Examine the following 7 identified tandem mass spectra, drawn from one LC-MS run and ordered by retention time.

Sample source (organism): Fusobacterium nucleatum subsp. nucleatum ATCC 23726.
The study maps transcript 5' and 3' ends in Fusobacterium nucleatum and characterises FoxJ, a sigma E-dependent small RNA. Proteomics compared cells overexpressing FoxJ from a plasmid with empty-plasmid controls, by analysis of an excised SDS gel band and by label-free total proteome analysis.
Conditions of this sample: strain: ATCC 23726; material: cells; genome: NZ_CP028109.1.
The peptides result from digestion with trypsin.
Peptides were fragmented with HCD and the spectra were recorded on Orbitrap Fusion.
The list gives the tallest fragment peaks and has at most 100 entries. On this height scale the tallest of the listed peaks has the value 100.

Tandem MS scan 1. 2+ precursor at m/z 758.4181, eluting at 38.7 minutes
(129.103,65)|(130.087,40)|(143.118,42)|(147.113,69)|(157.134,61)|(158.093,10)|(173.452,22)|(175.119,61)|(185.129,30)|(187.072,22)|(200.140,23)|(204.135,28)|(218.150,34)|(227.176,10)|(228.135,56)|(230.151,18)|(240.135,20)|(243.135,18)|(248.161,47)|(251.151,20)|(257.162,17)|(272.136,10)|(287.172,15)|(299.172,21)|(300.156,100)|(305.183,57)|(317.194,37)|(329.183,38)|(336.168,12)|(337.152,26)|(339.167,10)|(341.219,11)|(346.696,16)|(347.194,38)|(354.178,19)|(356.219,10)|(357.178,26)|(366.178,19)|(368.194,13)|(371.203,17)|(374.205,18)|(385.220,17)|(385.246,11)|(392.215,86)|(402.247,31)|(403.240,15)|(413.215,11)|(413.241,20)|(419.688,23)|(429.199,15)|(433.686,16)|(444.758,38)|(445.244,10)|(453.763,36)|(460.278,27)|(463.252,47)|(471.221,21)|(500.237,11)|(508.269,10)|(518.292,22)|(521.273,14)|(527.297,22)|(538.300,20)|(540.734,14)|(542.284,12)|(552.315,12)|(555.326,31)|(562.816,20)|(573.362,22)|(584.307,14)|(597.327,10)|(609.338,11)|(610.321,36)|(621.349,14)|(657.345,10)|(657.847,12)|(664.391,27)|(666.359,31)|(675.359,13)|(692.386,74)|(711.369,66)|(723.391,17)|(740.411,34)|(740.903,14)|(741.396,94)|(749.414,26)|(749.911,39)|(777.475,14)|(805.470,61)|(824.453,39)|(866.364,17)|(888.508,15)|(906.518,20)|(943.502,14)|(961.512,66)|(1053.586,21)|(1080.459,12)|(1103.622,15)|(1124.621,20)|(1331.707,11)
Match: AINNK[+14.0157]HITFASGTK
Posterior probability: 90%
Runners-up: none in contention
Fragment assignments: 147.113 = y1, 248.161 = y2, 305.183 = y3, 392.215 = y4, 463.252 = y5, 610.321 = y6, 711.369 = y7, 824.453 = y8, 961.512 = y9, 1103.622 = y10, 552.315 = y10(2+), 609.338 = y11(2+), 1331.707 = y12, 666.359 = y12(2+), 185.129 = b2, 299.172 = b3, 413.215 = b4, 555.326 = b5, 692.386 = b6, 805.470 = b7, 403.240 = b7(2+), 906.518 = b8, 453.763 = b8(2+), 1053.586 = b9, 527.297 = b9(2+), 1124.621 = b10, 562.816 = b10(2+), 129.103 = y1-18, 130.087 = y1-17, 230.151 = y2-18, 287.172 = y3-18, 374.205 = y4-18, 445.244 = y5-18, 943.502 = y9-18, 657.847 = y12-17(2+), 538.300 = b5-17, 675.359 = b6-17, 888.508 = b8-18, 444.758 = b8-18(2+), 518.292 = b9-18(2+), 597.327 = b11-18(2+), 157.134 = a2, 385.220 = a4, 664.391 = a6, 777.475 = a7, 749.414 = p-18(2+), 749.911 = p-17(2+), 200.140 = int. IN-28, 228.135 = int. IN, 251.151 = int. HI, 257.162 = int. NK[+14.0157], 371.203 = int. NNK[+14.0157]

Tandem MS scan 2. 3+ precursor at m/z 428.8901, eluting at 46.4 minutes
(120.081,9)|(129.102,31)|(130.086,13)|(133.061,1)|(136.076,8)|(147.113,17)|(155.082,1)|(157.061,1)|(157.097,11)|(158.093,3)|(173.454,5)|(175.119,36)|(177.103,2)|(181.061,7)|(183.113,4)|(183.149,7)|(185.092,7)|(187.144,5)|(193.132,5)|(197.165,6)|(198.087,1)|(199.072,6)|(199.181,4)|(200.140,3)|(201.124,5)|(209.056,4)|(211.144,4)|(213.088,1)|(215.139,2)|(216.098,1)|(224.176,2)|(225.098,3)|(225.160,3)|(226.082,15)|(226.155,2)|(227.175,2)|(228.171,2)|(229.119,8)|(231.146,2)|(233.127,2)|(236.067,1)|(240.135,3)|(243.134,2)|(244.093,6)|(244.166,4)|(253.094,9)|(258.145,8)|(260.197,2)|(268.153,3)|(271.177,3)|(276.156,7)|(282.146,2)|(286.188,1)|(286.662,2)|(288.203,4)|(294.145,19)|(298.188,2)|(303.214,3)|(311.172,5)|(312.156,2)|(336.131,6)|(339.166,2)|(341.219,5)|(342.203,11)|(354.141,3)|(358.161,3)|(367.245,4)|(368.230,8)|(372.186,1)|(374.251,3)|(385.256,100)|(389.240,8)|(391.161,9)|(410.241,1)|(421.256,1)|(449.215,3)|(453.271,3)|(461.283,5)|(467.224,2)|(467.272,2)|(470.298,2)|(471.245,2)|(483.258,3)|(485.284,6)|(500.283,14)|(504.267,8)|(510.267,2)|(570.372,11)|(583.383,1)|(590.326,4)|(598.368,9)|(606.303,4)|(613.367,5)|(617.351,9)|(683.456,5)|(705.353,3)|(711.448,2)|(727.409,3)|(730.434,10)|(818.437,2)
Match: DHTLLDESAKR
Posterior probability: 90%
Runners-up: none in contention
Fragment assignments: 175.119 = y1, 303.214 = y2, 374.251 = y3, 461.283 = y4, 231.146 = y4(2+), 590.326 = y5, 705.353 = y6, 818.437 = y7, 253.094 = b2, 354.141 = b3, 467.224 = b4, 158.093 = y1-17, 286.188 = y2-17, 286.662 = y5-18(2+), 336.131 = b3-18, 449.215 = b4-18, 339.166 = b6-18(2+), 225.098 = a2

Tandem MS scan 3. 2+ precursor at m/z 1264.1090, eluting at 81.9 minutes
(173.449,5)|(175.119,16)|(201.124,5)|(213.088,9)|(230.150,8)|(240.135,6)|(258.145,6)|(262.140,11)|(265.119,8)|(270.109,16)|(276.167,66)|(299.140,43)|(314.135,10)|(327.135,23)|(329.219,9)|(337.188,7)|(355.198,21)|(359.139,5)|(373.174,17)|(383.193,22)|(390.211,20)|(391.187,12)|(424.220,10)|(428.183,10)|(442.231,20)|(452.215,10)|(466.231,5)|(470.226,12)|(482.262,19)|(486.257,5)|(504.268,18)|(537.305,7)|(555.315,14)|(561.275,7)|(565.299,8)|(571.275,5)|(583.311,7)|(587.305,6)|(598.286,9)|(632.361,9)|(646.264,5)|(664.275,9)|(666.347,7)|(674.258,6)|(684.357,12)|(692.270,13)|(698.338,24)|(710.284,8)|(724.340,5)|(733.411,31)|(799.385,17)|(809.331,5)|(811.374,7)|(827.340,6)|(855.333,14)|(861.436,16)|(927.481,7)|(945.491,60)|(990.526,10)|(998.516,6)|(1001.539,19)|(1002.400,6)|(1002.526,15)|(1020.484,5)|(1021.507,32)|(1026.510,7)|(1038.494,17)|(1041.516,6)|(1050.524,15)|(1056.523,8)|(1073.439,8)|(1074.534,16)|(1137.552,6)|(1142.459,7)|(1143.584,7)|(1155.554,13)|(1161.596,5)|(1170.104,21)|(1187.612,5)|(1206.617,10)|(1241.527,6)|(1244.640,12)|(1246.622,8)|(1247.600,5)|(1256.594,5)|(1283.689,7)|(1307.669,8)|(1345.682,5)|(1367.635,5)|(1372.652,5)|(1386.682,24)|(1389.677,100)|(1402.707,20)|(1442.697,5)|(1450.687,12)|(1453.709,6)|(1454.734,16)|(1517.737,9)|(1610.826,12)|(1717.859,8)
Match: YYTPN[+0.9840]GISIDGTGIEPDTKIEDK
Posterior probability: 90%
Runners-up: none in contention
Fragment assignments: 262.140 = y2, 391.187 = y3, 504.268 = y4, 632.361 = y5, 733.411 = y6, 945.491 = y8, 1074.534 = y9, 1187.612 = y10, 1244.640 = y11, 1345.682 = y12, 1402.707 = y13, 1517.737 = y14, 1717.859 = y16, 1050.524 = y20(2+), 327.135 = b2, 428.183 = b3, 373.174 = y3-18, 486.257 = y4-18, 927.481 = y8-18, 1056.523 = y9-18, 1041.516 = y20-18(2+), 299.140 = a2, 240.135 = int. GIS-18, 258.145 = int. GIS, 270.109 = int. PN[+0.9840]G, 314.135 = int. TPN[+0.9840], 383.193 = int. PN[+0.9840]GI, 442.231 = int. PDTK, 470.226 = int. PN[+0.9840]GIS, 555.315 = int. PDTKI, 583.311 = int. PN[+0.9840]GISI, 684.357 = int. PDTKIE

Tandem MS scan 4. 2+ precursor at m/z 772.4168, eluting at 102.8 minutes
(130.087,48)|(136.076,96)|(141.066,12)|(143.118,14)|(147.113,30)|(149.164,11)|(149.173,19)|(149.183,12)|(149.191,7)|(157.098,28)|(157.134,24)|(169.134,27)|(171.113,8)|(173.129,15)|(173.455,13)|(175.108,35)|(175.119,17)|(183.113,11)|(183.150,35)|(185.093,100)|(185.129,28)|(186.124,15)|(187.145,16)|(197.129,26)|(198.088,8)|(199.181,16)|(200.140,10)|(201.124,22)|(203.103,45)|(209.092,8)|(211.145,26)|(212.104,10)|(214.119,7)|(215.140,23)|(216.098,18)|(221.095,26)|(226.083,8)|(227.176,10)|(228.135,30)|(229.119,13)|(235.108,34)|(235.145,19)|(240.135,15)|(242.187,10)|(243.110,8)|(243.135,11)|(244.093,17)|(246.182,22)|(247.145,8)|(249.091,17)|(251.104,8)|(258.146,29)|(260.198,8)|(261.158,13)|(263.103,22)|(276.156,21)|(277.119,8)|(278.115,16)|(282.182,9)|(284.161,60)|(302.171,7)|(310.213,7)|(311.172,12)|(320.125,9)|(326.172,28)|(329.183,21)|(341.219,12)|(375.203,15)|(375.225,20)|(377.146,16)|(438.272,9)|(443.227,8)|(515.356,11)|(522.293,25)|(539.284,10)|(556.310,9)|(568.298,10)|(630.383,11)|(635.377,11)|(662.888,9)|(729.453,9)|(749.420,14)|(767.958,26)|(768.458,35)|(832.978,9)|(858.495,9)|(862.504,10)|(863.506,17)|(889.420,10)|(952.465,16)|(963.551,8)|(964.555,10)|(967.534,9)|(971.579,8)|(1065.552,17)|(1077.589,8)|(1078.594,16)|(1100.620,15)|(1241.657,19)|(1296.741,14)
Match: TTVYNTLNLFVEK at M+2
Posterior probability: 85%
Runners-up: TTVYN[+0.9840]TLNLFVEK at M+1, 10%
The 1 Da shift has two readings: isotope or deamidation.
Fragment assignments (top candidate): 147.113 = y1, 276.156 = y2, 375.225 = y3, 522.293 = y4, 635.377 = y5, 749.420 = y6, 862.504 = y7, 963.551 = y8, 1077.589 = y9, 203.103 = b2, 302.171 = b3, 130.087 = y1-17, 258.146 = y2-18, 185.093 = b2-18, 284.161 = b3-18, 175.108 = a2, 311.172 = int. NTL-18, 329.183 = int. NTL, 341.219 = int. LNL, 375.203 = int. NLF, 443.227 = int. NTLN, 136.076 = imm(Y), 863.506 = y7 13C, 964.555 = y8 13C, 1078.594 = y9 13C

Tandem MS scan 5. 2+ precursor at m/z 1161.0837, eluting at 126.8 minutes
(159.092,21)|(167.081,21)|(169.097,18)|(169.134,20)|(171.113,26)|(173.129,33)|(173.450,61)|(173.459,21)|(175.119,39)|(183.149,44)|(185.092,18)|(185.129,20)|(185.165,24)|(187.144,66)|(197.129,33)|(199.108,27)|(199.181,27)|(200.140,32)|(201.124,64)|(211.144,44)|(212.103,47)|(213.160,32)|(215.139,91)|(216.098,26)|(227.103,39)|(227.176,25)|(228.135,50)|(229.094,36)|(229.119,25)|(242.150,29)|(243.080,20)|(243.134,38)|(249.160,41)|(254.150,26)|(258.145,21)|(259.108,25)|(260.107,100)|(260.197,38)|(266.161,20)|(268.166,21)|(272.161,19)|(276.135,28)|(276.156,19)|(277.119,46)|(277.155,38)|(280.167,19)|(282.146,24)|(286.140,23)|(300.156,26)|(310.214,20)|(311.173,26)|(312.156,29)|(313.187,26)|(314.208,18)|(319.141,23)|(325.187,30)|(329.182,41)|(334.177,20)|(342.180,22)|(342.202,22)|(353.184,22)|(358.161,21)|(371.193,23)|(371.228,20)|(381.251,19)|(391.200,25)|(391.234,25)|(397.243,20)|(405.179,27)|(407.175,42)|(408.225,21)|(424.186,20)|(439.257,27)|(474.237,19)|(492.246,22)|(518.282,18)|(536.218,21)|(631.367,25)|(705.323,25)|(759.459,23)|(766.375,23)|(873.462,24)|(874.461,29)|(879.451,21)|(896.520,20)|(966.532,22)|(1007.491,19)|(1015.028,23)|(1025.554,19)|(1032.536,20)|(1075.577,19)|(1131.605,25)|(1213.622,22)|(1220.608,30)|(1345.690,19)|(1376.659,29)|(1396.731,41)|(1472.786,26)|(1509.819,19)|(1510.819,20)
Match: MQFEFQIEELEHKIEELK at M+1
Posterior probability: 90%
Runners-up: none in contention
Fragment assignments: 260.197 = y2, 518.282 = y4, 631.367 = y5, 759.459 = y6, 896.520 = y7, 1025.554 = y8, 1396.731 = y11, 1509.819 = y12, 260.107 = b2, 407.175 = b3, 536.218 = b4, 371.228 = y3-18, 243.080 = b2-17, 1510.819 = y12 13C

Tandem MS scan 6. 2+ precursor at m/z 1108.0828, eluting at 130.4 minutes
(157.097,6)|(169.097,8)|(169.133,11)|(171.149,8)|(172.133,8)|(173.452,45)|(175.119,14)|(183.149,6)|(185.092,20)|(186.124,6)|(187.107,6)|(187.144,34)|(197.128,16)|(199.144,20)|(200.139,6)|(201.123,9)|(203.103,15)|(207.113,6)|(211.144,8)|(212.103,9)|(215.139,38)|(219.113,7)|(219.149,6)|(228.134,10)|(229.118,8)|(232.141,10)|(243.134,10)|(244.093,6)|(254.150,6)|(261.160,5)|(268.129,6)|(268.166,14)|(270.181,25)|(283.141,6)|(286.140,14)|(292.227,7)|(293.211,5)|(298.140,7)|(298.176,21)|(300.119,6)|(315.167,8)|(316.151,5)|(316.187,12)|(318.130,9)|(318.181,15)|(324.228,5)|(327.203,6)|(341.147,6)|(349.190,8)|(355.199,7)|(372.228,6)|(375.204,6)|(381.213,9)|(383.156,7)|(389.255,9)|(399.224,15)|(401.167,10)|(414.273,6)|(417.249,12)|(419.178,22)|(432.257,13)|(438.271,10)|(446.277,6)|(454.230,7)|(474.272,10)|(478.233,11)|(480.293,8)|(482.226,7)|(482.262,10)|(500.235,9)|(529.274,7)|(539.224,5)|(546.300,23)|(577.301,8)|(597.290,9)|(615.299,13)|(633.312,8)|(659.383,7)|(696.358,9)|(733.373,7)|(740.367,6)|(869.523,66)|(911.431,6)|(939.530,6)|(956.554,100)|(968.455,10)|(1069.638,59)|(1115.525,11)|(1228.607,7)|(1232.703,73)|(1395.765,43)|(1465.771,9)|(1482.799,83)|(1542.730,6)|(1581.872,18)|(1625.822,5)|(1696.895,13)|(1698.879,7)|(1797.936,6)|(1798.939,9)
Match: TLTTTDVSYYISPLINSLGR at M+1
Posterior probability: 99%
Runners-up: none in contention
Fragment assignments: 175.119 = y1, 232.141 = y2, 432.257 = y4, 546.300 = y5, 659.383 = y6, 869.523 = y8, 956.554 = y9, 1069.638 = y10, 1232.703 = y11, 1395.765 = y12, 1482.799 = y13, 1581.872 = y14, 1696.895 = y15, 1797.936 = y16, 215.139 = b2, 316.187 = b3, 633.312 = b6, 529.274 = y5-17, 939.530 = y9-17, 1465.771 = y13-17, 197.128 = b2-18, 298.176 = b3-18, 399.224 = b4-18, 615.299 = b6-18, 187.144 = a2, 157.097 = int. SP-28, 169.097 = int. VS-18, 183.149 = int. PL-28, 185.092 = int. SP, 187.107 = int. VS, 200.139 = int. IN-28, 201.123 = int. IS, 203.103 = int. TT, 211.144 = int. PL, 228.134 = int. IN, 298.140 = int. TDV-18, 300.119 = int. TTD-18, 315.167 = int. INS, 316.151 = int. TDV, 318.130 = int. TTD, 324.228 = int. PLI, 419.178 = int. TTTD, 438.271 = int. PLIN, 1798.939 = y16 13C

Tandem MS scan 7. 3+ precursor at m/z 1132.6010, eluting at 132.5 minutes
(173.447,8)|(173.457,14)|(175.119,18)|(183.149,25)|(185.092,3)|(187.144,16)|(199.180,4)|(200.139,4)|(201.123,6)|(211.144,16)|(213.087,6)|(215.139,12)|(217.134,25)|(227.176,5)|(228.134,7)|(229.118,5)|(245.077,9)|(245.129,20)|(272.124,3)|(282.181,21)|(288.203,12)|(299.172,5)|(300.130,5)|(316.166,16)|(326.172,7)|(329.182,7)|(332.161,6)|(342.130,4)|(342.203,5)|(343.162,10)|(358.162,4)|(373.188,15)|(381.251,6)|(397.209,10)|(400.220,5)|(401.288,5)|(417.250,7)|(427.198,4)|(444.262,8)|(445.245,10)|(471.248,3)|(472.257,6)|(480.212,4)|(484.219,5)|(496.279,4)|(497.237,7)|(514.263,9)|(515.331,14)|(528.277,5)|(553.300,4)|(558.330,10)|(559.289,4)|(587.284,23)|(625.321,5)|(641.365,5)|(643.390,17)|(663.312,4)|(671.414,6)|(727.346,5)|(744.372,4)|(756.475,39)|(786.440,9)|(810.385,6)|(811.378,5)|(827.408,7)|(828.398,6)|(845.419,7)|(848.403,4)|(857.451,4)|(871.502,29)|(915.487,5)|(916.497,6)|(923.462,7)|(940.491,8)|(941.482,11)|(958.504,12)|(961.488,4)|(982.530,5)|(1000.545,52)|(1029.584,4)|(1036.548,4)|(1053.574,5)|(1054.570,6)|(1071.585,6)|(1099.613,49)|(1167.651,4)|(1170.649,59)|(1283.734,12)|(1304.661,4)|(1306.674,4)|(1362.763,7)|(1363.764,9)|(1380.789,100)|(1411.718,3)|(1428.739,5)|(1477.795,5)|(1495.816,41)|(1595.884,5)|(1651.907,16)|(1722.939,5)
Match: TIANNPSFILLDEPFAGVDPIAVEDIQNIIR at M+1
Posterior probability: 99%
Runners-up: none in contention
Fragment assignments: 175.119 = y1, 288.203 = y2, 401.288 = y3, 515.331 = y4, 643.390 = y5, 756.475 = y6, 871.502 = y7, 1000.545 = y8, 1099.613 = y9, 1170.649 = y10, 1283.734 = y11, 1380.789 = y12, 1495.816 = y13, 1651.907 = y15, 1722.939 = y16, 215.139 = b2, 400.220 = b4, 514.263 = b5, 845.419 = b8, 958.504 = b9, 1071.585 = b10, 1428.739 = b13, 982.530 = y8-18, 1363.764 = y12-17, 1477.795 = y13-18, 497.237 = b5-17, 827.408 = b8-18, 828.398 = b8-17, 940.491 = b9-18, 941.482 = b9-17, 1053.574 = b10-18, 1167.651 = b11-17, 1411.718 = b13-17, 187.144 = a2, 183.149 = int. PI-28, 185.092 = int. PS, 199.180 = int. IL-28, 200.139 = int. NI-28, 201.123 = int. LD-28, 211.144 = int. PI, 213.087 = int. DP, 217.134 = int. PF-28, 227.176 = int. IL, 228.134 = int. NI, 229.118 = int. LD, 245.077 = int. DE, 245.129 = int. PF, 272.124 = int. GVD, 282.181 = int. PIA, 299.172 = int. IAN, 300.130 = int. ANN, 316.166 = int. PFA, 326.172 = int. DPI, 332.161 = int. PSF, 342.130 = int. DEP, 342.203 = int. LLD, 343.162 = int. AGVD, 358.162 = int. LDE, 373.188 = int. PFAG, 381.251 = int. PIAV, 397.209 = int. DPIA, 445.245 = int. PSFI, 471.248 = int. LLDE, 472.257 = int. PFAGV, 558.330 = int. PSFIL, 587.284 = int. PFAGVD, 625.321 = int. PIAVED, 671.414 = int. PSFILL, 1054.570 = b10-18 13C